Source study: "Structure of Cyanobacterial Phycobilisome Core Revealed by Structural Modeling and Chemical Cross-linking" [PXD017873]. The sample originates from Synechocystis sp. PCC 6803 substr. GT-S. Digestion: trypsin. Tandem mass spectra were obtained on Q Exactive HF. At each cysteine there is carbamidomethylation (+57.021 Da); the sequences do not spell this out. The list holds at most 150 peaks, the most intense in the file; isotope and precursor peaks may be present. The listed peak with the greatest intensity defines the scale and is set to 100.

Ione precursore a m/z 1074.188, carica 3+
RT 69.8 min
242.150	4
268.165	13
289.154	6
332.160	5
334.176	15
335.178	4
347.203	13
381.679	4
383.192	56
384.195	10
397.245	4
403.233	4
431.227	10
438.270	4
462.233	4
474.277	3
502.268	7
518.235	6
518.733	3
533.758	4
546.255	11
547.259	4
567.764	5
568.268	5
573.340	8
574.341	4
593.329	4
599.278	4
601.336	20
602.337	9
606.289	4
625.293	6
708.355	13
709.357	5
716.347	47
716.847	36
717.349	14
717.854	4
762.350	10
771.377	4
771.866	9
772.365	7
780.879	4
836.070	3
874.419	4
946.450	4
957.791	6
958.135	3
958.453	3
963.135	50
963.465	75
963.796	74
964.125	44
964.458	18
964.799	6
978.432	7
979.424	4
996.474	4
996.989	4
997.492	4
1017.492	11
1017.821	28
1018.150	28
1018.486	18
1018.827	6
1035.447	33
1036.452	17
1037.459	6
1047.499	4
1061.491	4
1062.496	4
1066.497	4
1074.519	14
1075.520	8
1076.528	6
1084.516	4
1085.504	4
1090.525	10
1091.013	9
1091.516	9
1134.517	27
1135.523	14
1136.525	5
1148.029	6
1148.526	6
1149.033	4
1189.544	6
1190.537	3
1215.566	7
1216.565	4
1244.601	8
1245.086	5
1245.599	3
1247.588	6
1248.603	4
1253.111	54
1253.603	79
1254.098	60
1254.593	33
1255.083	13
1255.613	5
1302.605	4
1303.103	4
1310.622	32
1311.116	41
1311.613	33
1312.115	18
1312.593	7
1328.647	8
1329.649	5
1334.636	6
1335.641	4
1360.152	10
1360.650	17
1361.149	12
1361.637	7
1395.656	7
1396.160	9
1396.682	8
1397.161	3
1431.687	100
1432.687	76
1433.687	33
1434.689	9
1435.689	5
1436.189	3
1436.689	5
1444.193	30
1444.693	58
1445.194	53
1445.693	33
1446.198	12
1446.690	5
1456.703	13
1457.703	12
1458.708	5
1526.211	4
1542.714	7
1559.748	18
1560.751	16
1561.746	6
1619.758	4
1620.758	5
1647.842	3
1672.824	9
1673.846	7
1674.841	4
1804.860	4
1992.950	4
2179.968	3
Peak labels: LQ internal at 242.15; PAV internal at 268.17; YPA internal at 332.16; b3 at 334.18; b3 isotope at 335.18; y3 at 347.20; y6 2+ at 381.68; PAVD internal at 383.19; PAVD internal isotope at 384.20; PSIV internal at 397.25; a4 at 403.23; b4 at 431.23; y4 at 462.23; b5 at 502.27; y9 2+ at 518.24; y9 2+ isotope at 518.73; y10 2+ at 567.76; y10 2+ isotope at 568.27; a6 at 573.34; a6 isotope at 574.34; PAVDPL internal at 593.33; b6 at 601.34; b6 isotope at 602.34; y5 at 625.29; b7 at 716.35; b7 isotope at 717.35; y6 at 762.35; y14-H2O 2+ at 771.38; y14-NH3 2+ at 771.87; y14-NH3 2+ isotope at 772.37; y27 3+ at 963.14; y27 3+ isotope at 963.47; y27 3+ 2nd isotope at 963.80; y27 3+ 3rd isotope at 964.13; y8 at 978.43; y18 2+ at 996.47; y28 3+ at 1017.49; y28 3+ isotope at 1017.82; y28 3+ 2nd isotope at 1018.15; y28 3+ 3rd isotope at 1018.49; y9 at 1035.45; y9 isotope at 1036.45; y9 2nd isotope at 1037.46; y20 2+ at 1090.53; y10 at 1134.52; y10 isotope at 1135.52; y10 2nd isotope at 1136.53; y21 2+ at 1148.03; y21 2+ isotope at 1148.53; y21 2+ 2nd isotope at 1149.03; y23-NH3 2+ at 1244.60; y11 at 1247.59; y23 2+ at 1253.11; y23 2+ isotope at 1253.60; y23 2+ 2nd isotope at 1254.10; y23 2+ 3rd isotope at 1254.59; y24 2+ at 1310.62; y24 2+ isotope at 1311.12; y24 2+ 2nd isotope at 1311.61; y24 2+ 3rd isotope at 1312.12; y12 at 1334.64; y12 isotope at 1335.64; y25 2+ at 1360.15; y25 2+ isotope at 1360.65; y25 2+ 2nd isotope at 1361.15; y26 2+ at 1395.66; y26 2+ isotope at 1396.16; y13 at 1431.69; y13 isotope at 1432.69; y13 2nd isotope at 1433.69; y13 3rd isotope at 1434.69; y27 2+ at 1444.19; y27 2+ isotope at 1444.69; y27 2+ 2nd isotope at 1445.19; y27 2+ 3rd isotope at 1445.69; y14-NH3 at 1542.71; y14 at 1559.75; y14 isotope at 1560.75; y14 2nd isotope at 1561.75; y15 at 1672.82
Call: GIYPAVDPLDSTSTMLQPSIVGSEHYDTAR - 99%
Modifications: none; Chemical formula: C140H218N36O49S; Calculated mass: 3219.5394 Da; Matched intensity: 79%; Backbone bonds with an ion: 21 of 29; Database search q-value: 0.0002; Protein match: ATP synthase subunit beta (atpD, P26527); Location: 350-379; Species: Synechocystis sp.; Measured neutral mass: 3219.542 Da; Residues the ladder does not order: G1-I2, P8-L9, S11-T12, S13-M15, S23-E24, T28-R30